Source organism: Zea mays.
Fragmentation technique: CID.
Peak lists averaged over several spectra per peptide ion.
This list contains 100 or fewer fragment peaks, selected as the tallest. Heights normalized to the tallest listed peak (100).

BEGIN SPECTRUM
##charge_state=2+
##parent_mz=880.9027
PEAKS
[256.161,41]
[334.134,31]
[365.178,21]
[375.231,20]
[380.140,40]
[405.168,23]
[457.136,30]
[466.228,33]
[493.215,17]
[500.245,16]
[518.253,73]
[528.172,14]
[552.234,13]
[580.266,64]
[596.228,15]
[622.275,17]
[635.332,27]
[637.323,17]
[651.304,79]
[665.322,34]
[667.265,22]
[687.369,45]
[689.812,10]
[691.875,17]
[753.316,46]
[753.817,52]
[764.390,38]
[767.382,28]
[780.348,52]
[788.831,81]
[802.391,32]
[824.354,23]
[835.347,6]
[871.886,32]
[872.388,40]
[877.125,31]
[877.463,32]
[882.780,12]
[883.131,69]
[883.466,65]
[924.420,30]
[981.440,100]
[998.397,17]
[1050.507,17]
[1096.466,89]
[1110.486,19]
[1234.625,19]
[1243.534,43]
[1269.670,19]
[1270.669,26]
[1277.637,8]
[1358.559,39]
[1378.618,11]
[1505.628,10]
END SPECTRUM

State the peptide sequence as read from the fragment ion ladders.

A precursor at m/z 880.9027 with charge 2+ means a neutral mass of 1759.791 Da.

y ladder (C-terminus first), start = water + proton (19.018):
y? 365.178: +346.160 = a stretch that the mass alone does not identify
y? 466.228: +101.050 = T
y? 580.266: +114.038 = N
y? 651.304: +71.038 = A
y? 764.390: +113.086 = L/I
y? 924.420: +160.030 = a gap that fits C + G (order open)
y? 981.440: +57.020 = G
y? 1096.466: +115.026 = D
y? 1243.534: +147.068 = F
y? 1358.559: +115.025 = D
y? 1505.628: +147.069 = F
Remaining mass between the last y ion and MH+: 255.17 = a gap that fits R + V (order open)

Start at 1.007 (a proton) and follow the b series from the N-terminus:
b? 256.161: +255.154 = a gap that fits R + V (order open)
b? 518.253: +262.092 = a gap that fits D + F, or M + M (order open)
b? 665.322: +147.069 = F
b? 780.348: +115.026 = D
b? 1110.486: +330.138 = a stretch that the mass alone does not identify

What the steps support is {255.154}FDFDG{160.030}LANT{346.160}; they leave the rest open. Leu and Ile weigh the same, so both are written L.

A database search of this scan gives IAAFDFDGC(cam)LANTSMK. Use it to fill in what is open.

255.154: IAA, 255.158 by calculation
160.030: C(cam), 160.031 by calculation
346.160: SMK, 346.167 by calculation
Whole peptide: calculated 1759.791 Da, measured 1759.791.

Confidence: 99%
Peak identities:
* 256.161 = b3
* 334.134 = int(AFD)
* 365.178 = y3
* 405.168 = int(AAFD)
* 466.228 = y4
* 500.245 = b5-H2O
* 518.253 = b5
* 580.266 = y5
* 622.275 = y11++
* 637.323 = a6
* 651.304 = y6
* 665.322 = b6
* 753.316 = y13++
* 753.817 = y13++ isotope
* 764.390 = y7
* 780.348 = b7
* 788.831 = y14++
* 824.354 = y15++
* 871.886 = prec-H2O++
* 872.388 = prec-NH3++
* 924.420 = y8
* 981.440 = y9
* 1096.466 = y10
* 1110.486 = b10
* 1243.534 = y11
* 1358.559 = y12
* 1505.628 = y13